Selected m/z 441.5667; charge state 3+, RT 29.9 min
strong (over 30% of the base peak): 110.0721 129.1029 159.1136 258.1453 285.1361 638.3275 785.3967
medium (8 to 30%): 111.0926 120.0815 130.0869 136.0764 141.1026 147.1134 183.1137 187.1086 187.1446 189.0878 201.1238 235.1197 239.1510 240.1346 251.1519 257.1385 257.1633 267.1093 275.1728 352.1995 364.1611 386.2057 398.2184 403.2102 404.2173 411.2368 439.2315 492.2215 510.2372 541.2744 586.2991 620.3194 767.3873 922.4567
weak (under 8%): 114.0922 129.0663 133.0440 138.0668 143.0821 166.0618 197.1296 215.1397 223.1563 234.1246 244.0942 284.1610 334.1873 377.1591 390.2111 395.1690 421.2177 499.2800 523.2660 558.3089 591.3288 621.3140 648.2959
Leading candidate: VSTLHFPHEQK
Confidence: 99%
PTMs: none; Elemental formula: C60H91N17O17; Calculated monoisotopic mass: 1321.6779 Da; Precursor error: +0.3 ppm; Share of listed intensity explained: 80%; Cleavages seen: 8 of 10; Protein's organism: Homo sapiens; Observed mass: 1321.678 Da; Residues whose order the peaks leave open: V1-S2, T3-L4
Peak labels:
imm. H: 110.07
imm. F: 120.08
y1-H2O+: 129.10
y1-NH3+: 130.09
y1+: 147.11
a2+: 159.11
b2+: 187.11
int TL-CO: 187.14
int ST: 189.09
int TL-H2O: 197.13
int TL: 215.14
int LH-CO: 223.16
int PH: 235.12
int LH: 251.15
int HF-CO: 257.14
y2-H2O+: 257.16
y2-NH3+: 258.15
int HE: 267.11
y2+: 275.17
int HF: 285.14
b6-H2O++: 334.19
int TLH: 352.20
int PHE: 364.16
int HEQ-H2O: 377.16
y3-H2O+: 386.21
int HEQ: 395.17
int LHF: 398.22
y3+: 404.22
int STLH: 439.23
int PHEQ: 492.22
y4-H2O+: 523.27
y4+: 541.27
y5-H2O+: 620.32
y5+: 638.33
y6-H2O+: 767.39
y6+: 785.40
y7+: 922.46

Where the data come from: The sample derives from Homo sapiens. Fragmentation mode: HCD.